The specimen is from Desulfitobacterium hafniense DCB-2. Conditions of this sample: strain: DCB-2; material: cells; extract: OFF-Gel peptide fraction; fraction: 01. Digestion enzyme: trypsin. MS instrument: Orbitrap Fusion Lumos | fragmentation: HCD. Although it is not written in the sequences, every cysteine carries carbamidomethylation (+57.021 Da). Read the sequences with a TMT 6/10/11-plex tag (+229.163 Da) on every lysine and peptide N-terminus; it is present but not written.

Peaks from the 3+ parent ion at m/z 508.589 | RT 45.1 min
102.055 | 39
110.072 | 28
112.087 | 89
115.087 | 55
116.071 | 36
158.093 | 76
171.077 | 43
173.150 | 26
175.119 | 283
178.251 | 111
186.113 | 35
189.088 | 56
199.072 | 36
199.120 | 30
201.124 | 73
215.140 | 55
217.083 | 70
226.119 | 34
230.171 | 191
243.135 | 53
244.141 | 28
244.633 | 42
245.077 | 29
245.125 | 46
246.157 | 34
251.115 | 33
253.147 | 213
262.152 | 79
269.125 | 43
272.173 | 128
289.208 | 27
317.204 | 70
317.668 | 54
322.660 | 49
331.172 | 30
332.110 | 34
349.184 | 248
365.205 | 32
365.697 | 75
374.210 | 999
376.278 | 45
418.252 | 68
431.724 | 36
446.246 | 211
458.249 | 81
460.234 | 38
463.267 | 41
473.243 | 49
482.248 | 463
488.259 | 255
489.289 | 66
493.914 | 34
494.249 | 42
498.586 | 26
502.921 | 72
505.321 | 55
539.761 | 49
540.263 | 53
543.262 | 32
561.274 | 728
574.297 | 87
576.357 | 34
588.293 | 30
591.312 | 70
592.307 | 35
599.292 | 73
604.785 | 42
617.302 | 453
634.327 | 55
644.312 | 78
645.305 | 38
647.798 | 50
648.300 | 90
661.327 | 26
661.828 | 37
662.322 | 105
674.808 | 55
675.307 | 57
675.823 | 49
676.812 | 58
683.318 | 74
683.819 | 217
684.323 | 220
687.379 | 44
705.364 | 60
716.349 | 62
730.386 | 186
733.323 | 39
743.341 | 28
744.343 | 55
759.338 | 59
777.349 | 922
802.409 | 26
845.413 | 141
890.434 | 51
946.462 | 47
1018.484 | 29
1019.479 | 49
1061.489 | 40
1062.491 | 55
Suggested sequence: SEDTDLERSSR
ID confidence: 99%
Lower-ranked matches: none in contention
PTMs: only the fixed ones
Formula: C57[13C]4H103N18[15N]O26
Share of listed intensity explained: 71%
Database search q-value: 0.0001
Source protein: Glutamate--tRNA ligase (gltX, Q250Q8)
Location: 40-50
Peak labels:
y6 2+ 374.210
b5 777.349
b3 561.274
y8 2+ 482.248
y5-NH3 617.302
y1 175.119
y4-NH3 488.259
y3 349.184
y4 2+ 253.147
b2 446.246
intact tag 230.171
y6-NH3 730.386
y7-NH3 845.413
b4 662.322
immonium R-NH3 112.087
y2 262.152
b4-H2O 644.312
y1-NH3 158.093
y6-NH3 2+ 365.697
b1 317.204
internal DT 217.083
a2 418.252
b5-H2O 759.338
internal DT-CO 189.088
y5 634.327
internal LE-CO 215.140
y5 2+ 317.668
internal LE 243.135
y9 2+ isotope 540.263
b6 890.434
y9 2+ 539.761
b7 1019.479
y8-H2O 2+ 473.243
y8-NH3 946.462
y2-NH3 245.125
y4-NH3 2+ 244.633
y9-NH3 1061.489
immonium E 102.055
internal DT-H2O 199.072
y7 2+ 431.724
internal DTD 332.110
y6-H2O 2+ 365.205
b3-H2O 543.262
y3-H2O 331.172
b8 2+ 588.293
internal ED 245.077
y2-H2O 244.141
a1 289.208